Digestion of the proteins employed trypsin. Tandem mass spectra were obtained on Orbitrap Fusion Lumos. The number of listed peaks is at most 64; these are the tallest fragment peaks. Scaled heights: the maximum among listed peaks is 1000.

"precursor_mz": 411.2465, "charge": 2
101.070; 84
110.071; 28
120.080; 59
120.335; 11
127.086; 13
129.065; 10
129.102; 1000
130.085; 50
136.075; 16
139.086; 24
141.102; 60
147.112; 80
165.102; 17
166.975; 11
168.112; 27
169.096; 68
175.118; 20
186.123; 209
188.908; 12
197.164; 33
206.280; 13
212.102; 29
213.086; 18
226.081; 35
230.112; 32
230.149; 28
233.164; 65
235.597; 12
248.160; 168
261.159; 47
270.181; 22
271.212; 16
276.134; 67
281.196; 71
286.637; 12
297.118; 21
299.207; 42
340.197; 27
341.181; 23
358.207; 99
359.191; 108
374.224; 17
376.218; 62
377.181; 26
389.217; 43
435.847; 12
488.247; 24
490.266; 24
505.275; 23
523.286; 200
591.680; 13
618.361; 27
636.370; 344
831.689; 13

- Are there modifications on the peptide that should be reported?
  The answer is no.

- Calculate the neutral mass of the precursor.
  In daltons, 820.478, from (m/z − 1.00728) × 2.

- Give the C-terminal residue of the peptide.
  K (lysine).

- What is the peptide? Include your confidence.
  {"GKLFQTK": 0.99}

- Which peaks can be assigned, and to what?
  * 147.112 = y1
* 248.160 = y2
* 376.218 = y3
* 523.286 = y4
* 636.370 = y5
* 186.123 = b2
* 299.207 = b3
* 129.102 = y1-H2O
* 130.085 = y1-NH3
* 230.149 = y2-H2O
* 358.207 = y3-H2O
* 359.191 = y3-NH3
* 505.275 = y4-H2O
* 618.361 = y5-H2O
* 374.224 = y6-NH3++
* 168.112 = b2-H2O
* 169.096 = b2-NH3
* 281.196 = b3-H2O
* 271.212 = a3
* 212.102 = int QT-H2O
* 230.112 = int QT
* 233.164 = int LF-CO
* 261.159 = int LF
* 276.134 = int FQ
* 377.181 = int FQT
* 389.217 = int LFQ
* 490.266 = int LFQT
* 101.070 = immonium Q
* 120.080 = immonium F

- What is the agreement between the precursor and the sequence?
  The calculated m/z is 411.2476, so the error is -2.7 ppm.

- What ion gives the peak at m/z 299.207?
  Identity of m/z 299.207: b3 - the first 3 residues (GKL), charge 1+.